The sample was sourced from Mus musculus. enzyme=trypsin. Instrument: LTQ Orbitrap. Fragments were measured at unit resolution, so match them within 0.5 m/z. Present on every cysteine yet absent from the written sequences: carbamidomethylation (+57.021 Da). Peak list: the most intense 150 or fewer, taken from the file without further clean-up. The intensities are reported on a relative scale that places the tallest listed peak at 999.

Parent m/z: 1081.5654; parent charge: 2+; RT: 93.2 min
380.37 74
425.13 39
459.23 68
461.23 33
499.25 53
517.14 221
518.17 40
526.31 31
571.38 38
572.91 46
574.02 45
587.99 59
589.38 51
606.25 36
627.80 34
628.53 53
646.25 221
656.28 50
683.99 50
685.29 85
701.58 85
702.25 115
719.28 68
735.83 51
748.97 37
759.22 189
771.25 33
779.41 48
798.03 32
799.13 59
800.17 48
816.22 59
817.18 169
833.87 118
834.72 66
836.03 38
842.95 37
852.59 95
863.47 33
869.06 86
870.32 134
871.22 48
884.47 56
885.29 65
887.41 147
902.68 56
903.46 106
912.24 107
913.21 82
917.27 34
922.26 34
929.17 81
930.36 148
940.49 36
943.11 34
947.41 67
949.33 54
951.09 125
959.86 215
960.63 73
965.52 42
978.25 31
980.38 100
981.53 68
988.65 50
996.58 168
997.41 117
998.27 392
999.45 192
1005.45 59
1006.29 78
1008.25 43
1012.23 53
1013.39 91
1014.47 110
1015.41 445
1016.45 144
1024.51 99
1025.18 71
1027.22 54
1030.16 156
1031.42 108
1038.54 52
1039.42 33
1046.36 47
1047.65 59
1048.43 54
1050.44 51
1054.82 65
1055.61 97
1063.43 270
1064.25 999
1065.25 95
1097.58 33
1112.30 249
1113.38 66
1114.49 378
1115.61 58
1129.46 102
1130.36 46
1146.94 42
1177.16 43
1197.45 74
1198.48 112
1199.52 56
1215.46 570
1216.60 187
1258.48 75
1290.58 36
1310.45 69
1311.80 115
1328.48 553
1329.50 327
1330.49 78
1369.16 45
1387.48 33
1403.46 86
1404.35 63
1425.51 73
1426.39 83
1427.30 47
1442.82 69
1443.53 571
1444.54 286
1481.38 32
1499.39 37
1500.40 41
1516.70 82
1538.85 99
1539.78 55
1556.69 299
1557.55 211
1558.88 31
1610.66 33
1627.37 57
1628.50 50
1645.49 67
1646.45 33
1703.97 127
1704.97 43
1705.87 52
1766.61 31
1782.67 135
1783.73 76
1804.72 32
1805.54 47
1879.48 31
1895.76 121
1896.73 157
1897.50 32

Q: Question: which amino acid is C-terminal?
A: Residue: lysine (K).

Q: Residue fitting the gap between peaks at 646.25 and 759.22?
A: They sit 112.97 apart, and that matches leucine or isoleucine (L/I) (residue mass 113.08).

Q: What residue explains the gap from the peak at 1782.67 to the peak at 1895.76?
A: The gap equals 113.09 and corresponds to leucine or isoleucine (L/I), which has a residue mass of 113.08.

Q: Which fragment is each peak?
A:
y4 517.14
y5 +E 646.25
y6 +I 759.22
y7 +Q 887.41
y8 +Q 1015.41
y9 +V 1114.49
y10 +T 1215.46
y11 +L 1328.48
y12 +D 1443.53
y13 +L 1556.69
y14 +F 1703.97
y14²⁺ 852.59
y15 +T 1804.72
y16²⁺ +N 959.86
y17²⁺ +E 1024.51
b5 606.25
b6 +L 719.28
b8 +DL 947.41
b12 1403.46
b13 +I 1516.70
b14 +E 1645.49
b15 +H 1782.67
b16 +L 1895.76
y7-NH3 870.32
y8-NH3 998.27
y10-H2O 1197.45
y10-NH3 1198.48
y16-H2O²⁺ 951.09
b5-H2O 587.99
b6-NH3 702.25
b7-H2O 816.22
b7-NH3 817.18
b8-H2O 929.17
b8-NH3 930.36
b9-NH3 1031.42
b10-H2O 1129.46
b11-NH3 1258.48
y4 iso1 518.17
y7-NH3 iso1 871.22
y8-NH3 iso1 999.45
y8 iso1 1016.45
y9 iso1 1115.61
y10-NH3 iso1 1199.52
y10 iso1 1216.60
y11 iso1 1329.50
b12 iso1 1404.35
y12 iso1 1444.54
y13 iso1 1557.55
b14 iso1 1646.45
y14 iso1 1704.97
b15 iso1 1783.73
b16 iso1 1896.73

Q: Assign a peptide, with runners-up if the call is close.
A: {"NENTFLDLTVQQIEHLNK[+6.0201]": "99%"}